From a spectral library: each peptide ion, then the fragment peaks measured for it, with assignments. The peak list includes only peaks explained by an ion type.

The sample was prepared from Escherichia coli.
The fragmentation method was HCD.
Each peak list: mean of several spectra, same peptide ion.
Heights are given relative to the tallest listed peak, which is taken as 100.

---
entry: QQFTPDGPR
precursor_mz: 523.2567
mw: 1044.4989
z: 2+
mz: [329.193,541.272,120.081,240.098,239.114,789.388,84.045,642.320,221.128,101.071,514.251,74.061,175.119,249.123,387.165,257.124,699.308,488.213,444.220,386.181,271.140,312.166,487.229,231.113,255.145,199.108,171.113,272.172,213.087,771.378]
rel_int: [100,74,51,35,30,29,23,20,16,16,15,15,13,12,12,9,9,7,6,6,6,4,4,3,3,3,2,2,2,2]
assignment: ["y3","y5","imm. F","b2-NH3","b2-H2O","y7","imm. Q-NH3","y6","FT-CO internal","a1","precursor-H2O++","imm. T","y1","FT internal","b3-NH3","b2","b6-H2O","b4-NH3","y4","b3-H2O","y5++","y3-NH3","b4-H2O","FT-H2O internal","y2-NH3","TP internal","TP-CO internal","y2","PD internal","y7-H2O"]
How sure: 99%

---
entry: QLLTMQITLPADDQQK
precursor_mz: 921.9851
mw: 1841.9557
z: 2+
mz: [801.374,129.102,242.150,1015.504,214.155,439.255,1128.586,355.234,518.257,147.113,914.456,1387.685,343.199,224.139]
rel_int: [100,73,54,39,35,31,27,15,14,11,9,8,7,7]
assignment: ["y7","y1-H2O","b2","y9","a2","b4-NH3","y10","b3","y4","y1","y8","y12","QIT internal","b2-H2O"]
How sure: 99%